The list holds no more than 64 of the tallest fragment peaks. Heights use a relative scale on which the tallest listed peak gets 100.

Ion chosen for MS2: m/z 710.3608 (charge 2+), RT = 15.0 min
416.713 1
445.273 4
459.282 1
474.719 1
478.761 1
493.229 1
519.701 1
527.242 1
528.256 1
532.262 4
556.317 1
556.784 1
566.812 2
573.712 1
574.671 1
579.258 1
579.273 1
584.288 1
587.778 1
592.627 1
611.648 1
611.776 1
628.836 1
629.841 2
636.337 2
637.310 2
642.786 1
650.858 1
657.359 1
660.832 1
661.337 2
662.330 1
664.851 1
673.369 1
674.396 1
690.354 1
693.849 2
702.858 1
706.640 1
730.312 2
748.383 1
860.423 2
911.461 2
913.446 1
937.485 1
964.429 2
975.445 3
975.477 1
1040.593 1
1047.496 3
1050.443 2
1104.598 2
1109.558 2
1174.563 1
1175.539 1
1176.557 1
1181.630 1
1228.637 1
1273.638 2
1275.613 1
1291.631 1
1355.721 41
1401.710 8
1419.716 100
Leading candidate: VSEM[+15.9949]QRLDAQVK
Confidence: 0.90
PTMs: oxidation on M4
Calculated monoisotopic mass: 1418.7188 Da
Error: -8.2 ppm
Explained intensity: 53%
Backbone bonds with an ion: 6 of 11
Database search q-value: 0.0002
Protein match: Dolichyl-diphosphooligosaccharide--protein glycosyltransferase subunit 1 (RPN1, A0AAA9TFB6)
Location: 643-654
Matched peaks: 445.273 [y4]; 1104.598 [y9]; 660.832 [y11^2]; 860.423 [b7]; 975.445 [b8]; 1174.563 [b10]; 587.778 [b10^2]; 1273.638 [b11]; 637.310 [b11^2]; 628.836 [y11-64^2]; 527.242 [b5-64]; 730.312 [b6-17]; 911.461 [b8-64]; 579.273 [b10-17^2]; 1419.716 [parent]; 661.337 [y11^2+i]

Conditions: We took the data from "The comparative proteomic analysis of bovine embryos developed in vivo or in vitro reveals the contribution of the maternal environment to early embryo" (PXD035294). The sample material stems from Bos taurus. Sample details: material: pool of 4 embryos; time: 4-6 cell stage. Digestion was done with trypsin. The experiment used timsTOF as its mass spectrometer.